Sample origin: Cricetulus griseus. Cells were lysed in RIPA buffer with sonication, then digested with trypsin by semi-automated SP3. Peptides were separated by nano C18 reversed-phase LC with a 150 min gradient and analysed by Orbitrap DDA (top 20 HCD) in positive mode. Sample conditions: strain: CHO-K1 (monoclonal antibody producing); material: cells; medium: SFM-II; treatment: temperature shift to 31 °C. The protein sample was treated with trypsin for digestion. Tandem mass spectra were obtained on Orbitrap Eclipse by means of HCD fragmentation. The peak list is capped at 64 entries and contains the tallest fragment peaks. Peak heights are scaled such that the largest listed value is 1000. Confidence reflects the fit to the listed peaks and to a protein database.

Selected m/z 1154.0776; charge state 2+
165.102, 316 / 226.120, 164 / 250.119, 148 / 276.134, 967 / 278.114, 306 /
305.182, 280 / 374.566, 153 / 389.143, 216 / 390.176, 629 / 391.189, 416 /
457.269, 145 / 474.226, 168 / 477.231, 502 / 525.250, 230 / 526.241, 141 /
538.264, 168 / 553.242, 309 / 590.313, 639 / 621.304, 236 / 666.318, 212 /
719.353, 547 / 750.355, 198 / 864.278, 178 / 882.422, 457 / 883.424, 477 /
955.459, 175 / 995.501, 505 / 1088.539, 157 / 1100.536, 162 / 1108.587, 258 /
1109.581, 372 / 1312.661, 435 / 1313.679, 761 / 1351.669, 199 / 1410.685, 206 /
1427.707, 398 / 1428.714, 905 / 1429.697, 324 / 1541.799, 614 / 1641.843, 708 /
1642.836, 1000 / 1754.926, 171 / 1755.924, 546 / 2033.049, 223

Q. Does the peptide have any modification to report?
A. Modifications to report: none.

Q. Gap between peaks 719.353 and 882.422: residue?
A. Between the peaks lies a gap of 163.069, matching tyrosine (Y), for which the residue mass is 163.063.

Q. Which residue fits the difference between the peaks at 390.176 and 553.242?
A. Spacing 163.066 -> tyrosine (Y), residue mass 163.063.

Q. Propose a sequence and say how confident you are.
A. FQNYLTLDGFLLYELGDTGK
Conf.: 99%

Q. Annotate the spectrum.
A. {"int. NY-28": 250.119, "b2": 276.134, "int. NY": 278.114, "y3": 305.182, "b3": 390.176, "y5": 477.231, "b4": 553.242, "y6": 590.313, "b5": 666.318, "y7": 719.353, "b6-17": 750.355, "y8": 882.422, "y8 M+1": 883.424, "y10": 1108.587, "b11": 1312.661, "y13-17": 1410.685, "y13": 1427.707, "y15": 1641.843, "y15 M+1": 1642.836, "y16": 1754.926}

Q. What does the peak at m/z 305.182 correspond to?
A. m/z 305.182 corresponds to y3, i.e. the last 3 residues (TGK), charge 1+.

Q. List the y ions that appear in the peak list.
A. y3, y5, y6, y7, y8, y10, y13, y15 and y16.